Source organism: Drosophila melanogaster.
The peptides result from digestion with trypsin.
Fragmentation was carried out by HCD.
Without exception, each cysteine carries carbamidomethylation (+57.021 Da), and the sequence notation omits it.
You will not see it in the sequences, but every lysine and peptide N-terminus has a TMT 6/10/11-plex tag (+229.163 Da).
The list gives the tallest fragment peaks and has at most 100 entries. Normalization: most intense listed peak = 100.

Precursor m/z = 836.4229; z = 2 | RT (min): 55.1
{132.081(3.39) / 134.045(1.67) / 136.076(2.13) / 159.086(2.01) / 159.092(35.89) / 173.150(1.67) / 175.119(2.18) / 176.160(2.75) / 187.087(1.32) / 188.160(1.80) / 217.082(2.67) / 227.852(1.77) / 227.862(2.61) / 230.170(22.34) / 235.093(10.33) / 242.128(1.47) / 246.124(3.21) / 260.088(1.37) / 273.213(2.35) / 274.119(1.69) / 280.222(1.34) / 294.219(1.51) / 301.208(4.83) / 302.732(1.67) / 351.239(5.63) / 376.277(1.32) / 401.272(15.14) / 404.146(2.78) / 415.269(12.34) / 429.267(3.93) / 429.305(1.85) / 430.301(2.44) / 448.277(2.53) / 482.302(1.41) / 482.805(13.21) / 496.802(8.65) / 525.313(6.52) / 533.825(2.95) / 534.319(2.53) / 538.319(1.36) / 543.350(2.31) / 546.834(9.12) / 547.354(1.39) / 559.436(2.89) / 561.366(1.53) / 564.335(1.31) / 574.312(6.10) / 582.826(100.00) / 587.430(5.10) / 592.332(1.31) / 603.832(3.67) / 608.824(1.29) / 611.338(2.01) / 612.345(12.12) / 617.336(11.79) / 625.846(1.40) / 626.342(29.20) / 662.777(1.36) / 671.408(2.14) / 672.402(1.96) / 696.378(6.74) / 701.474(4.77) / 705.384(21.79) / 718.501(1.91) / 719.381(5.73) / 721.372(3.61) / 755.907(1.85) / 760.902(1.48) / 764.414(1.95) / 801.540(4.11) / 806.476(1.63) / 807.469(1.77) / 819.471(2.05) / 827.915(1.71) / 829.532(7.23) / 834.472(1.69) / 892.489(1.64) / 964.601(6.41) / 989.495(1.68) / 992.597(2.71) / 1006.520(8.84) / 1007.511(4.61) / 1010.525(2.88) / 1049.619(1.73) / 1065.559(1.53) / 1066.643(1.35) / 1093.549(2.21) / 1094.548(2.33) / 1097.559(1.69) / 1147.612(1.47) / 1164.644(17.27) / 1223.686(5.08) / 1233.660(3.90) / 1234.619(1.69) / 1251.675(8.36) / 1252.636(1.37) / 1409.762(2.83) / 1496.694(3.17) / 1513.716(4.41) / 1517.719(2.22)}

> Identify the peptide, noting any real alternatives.
#1 KNQYGDSWTD [0.99]

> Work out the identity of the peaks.
134.045 → y1
235.093 → y2
587.430 → b1
701.474 → b2
829.532 → b3
992.597 → b4
1049.619 → b5
525.313 → b5^2+
1164.644 → b6
582.826 → b6^2+
1251.675 → b7
626.342 → b7^2+
719.381 → b8^2+
217.082 → y2-H2O
1147.612 → b6-NH3
574.312 → b6-NH3^2+
1233.660 → b7-H2O
617.336 → b7-H2O^2+
760.902 → b9-H2O^2+
559.436 → a1
801.540 → a3
964.601 → a4
1223.686 → a7
827.915 → precursor-NH3^2+
246.124 → internal SW-CO
260.088 → internal GDS
274.119 → internal SW
136.076 → Y immonium
159.092 → W immonium
230.170 → intact tag

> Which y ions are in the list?
y1 and y2.

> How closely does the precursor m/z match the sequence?
The theoretical value, m/z 836.4226, yields a relative error of +0.4 ppm.